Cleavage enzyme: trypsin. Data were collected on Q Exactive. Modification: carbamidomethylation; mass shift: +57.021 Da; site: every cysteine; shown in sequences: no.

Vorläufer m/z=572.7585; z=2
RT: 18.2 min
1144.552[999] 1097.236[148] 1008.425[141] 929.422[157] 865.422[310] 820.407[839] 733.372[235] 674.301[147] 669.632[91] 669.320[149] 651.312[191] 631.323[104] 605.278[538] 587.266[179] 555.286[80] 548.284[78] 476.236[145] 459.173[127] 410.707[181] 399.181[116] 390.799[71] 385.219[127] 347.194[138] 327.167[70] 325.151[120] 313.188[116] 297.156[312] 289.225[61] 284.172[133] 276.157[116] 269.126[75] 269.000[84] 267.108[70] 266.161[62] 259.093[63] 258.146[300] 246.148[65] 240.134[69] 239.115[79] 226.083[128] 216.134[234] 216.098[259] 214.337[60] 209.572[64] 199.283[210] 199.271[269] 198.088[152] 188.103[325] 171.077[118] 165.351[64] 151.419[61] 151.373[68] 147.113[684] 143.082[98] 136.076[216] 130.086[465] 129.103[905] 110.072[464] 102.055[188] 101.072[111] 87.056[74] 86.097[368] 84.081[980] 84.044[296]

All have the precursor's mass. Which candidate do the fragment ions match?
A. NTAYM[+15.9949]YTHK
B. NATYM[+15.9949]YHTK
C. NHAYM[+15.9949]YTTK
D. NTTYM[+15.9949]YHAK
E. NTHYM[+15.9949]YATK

NTAYM[+15.9949]YTHK, labeled A.

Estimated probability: 99%
Annotation:
* 84.08 = imm K-NH3
* 87.06 = a1
* 110.07 = imm H
* 129.10 = y1-H2O
* 130.09 = y1-NH3
* 136.08 = imm Y
* 147.11 = y1
* 188.10 = a2
* 198.09 = b2-H2O
* 216.10 = b2
* 266.16 = y2-H2O
* 269.13 = b3-H2O
* 284.17 = y2
* 385.22 = y3
* 548.28 = y4
* 631.32 = y5-CH4SO
* 865.42 = y7-CH4SO
* 929.42 = y7